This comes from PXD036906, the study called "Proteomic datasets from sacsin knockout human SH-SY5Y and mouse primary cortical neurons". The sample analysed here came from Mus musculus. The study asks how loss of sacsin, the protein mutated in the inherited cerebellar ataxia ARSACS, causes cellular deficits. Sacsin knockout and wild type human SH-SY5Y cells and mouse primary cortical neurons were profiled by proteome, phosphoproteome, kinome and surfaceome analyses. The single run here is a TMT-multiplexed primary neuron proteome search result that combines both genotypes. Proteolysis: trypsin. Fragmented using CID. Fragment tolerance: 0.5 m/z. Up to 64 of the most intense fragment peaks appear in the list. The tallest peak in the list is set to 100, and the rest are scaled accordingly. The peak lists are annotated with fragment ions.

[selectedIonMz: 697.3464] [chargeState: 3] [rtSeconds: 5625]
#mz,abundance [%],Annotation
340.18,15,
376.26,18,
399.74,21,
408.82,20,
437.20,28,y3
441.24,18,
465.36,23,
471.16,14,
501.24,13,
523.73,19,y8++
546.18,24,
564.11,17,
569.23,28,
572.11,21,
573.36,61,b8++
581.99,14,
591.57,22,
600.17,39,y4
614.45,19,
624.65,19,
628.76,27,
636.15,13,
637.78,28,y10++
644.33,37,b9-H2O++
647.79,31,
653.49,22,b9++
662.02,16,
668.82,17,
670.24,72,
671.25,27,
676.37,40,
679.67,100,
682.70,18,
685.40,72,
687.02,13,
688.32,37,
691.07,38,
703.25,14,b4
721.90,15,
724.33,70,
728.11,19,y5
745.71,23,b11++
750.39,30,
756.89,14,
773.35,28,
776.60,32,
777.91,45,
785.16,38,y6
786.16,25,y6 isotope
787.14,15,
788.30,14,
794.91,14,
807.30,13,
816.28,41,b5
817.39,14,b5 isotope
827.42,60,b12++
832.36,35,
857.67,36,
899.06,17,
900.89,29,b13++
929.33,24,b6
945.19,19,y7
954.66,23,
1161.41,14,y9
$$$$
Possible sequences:
1. (+229.16)-LVC(+57.02)TILDTC(+57.02)GQYFDR (0.99)
Modified residues: a TMT 6/10/11-plex tag on the N-terminus, carbamidomethylation on C3 and carbamidomethylation on C9; Elemental formula: C88[13C]4H145N22[15N]O28S2; Precursor mass error: -0.1 ppm; Cleavages seen: 10 of 14; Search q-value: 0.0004; Taxon: Mus musculus; Order not shown by the fragments: L1-T4, D14-R15